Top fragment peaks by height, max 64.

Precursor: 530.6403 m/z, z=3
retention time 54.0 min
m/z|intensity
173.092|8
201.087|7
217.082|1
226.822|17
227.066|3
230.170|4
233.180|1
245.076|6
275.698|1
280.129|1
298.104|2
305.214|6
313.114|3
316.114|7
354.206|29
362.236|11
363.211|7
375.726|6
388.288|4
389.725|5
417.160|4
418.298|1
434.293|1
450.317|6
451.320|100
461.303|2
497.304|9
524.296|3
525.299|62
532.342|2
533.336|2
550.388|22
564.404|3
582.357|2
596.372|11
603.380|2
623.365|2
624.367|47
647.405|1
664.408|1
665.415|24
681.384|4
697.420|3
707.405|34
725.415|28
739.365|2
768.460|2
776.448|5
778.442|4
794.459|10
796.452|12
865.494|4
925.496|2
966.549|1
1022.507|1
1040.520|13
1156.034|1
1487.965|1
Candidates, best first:
  [TMTpro]-GYVTAEDVK[TMTpro] | near certain, 99%
Elemental formula: C59[13C]14H118N12[15N]4O22
Monoisotopic mass: 1588.8958 Da
Precursor mass error: +2.1 ppm
Protein: Putative Mg chelatase (Bd2797, Q6MJI0)
Position in protein: 304-312
Species: Bdellovibrio bacteriovorus
Measured neutral mass: 1588.899 Da
Assignments: 173.092 internal-TA, 201.087 internal-AE, 217.082 internal-ED-CO, 227.066 internal-ED-H2O, 245.076 internal-ED, 275.698 y2++, 298.104 internal-AED-H2O, 305.214 whole tag, 316.114 internal-AED, 362.236 b1, 417.160 internal-TAED, 434.293 y1-NH3, 451.320 y1, 497.304 a2, 525.299 b2, 550.388 y2, 596.372 a3, 624.367 b3, 647.405 y3-H2O, 665.415 y3, 697.420 a4, 707.405 b4-H2O, 725.415 b4, 768.460 a5, 776.448 y4-H2O, 778.442 b5-H2O, 794.459 y4, 796.452 b5, 865.494 y5, 925.496 b6, 966.549 y6, 1022.507 b7-H2O, 1040.520 b7

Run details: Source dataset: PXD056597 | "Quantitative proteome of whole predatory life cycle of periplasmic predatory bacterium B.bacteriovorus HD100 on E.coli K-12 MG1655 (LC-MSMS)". Species of origin: Bdellovibrio bacteriovorus HD100. Recorded for this sample: strain: HD100 and K-12 MG1655; material: cell pellet; genotype: wild type; medium: Ca/HEPES buffer. The protease here was trypsin. Recorded on Orbitrap Fusion Lumos.